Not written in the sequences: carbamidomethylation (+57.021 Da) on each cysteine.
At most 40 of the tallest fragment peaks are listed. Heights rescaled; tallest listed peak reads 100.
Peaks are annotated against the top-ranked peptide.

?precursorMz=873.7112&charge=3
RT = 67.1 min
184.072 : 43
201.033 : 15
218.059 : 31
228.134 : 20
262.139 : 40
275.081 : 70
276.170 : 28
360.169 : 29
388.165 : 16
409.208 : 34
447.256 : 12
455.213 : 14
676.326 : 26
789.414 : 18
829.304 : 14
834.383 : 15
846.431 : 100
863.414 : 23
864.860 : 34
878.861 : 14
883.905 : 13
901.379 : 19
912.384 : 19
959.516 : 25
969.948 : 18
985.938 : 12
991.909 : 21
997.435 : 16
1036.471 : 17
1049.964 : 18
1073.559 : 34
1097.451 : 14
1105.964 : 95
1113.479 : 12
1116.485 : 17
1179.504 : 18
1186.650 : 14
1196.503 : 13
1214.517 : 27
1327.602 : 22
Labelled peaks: 218.059 = b2 | 262.139 = y2 | 275.081 = b3 | 360.169 = a4 | 388.165 = b4 | 409.208 = y3 | 985.938 = y18++ | 1036.471 = y19++ | 1097.451 = y9-NH3 | 1116.485 = y20++
Best match: GCGLCTAVCPSGALTNVPELDFKD + a calcium ion in place of two protons (+37.947 Da) (site open)
Estimated probability: 0.40
Close rivals: something unlisted, probability 0.60
Observed mass: 2618.112 Da

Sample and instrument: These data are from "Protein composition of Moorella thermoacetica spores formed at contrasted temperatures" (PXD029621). The sample under study is from Moorella thermoacetica ATCC 39073. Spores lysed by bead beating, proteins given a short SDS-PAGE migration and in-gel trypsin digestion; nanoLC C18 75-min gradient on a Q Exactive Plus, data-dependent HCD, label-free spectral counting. The protease here was trypsin. Instrument: Exactive Plus, HCD.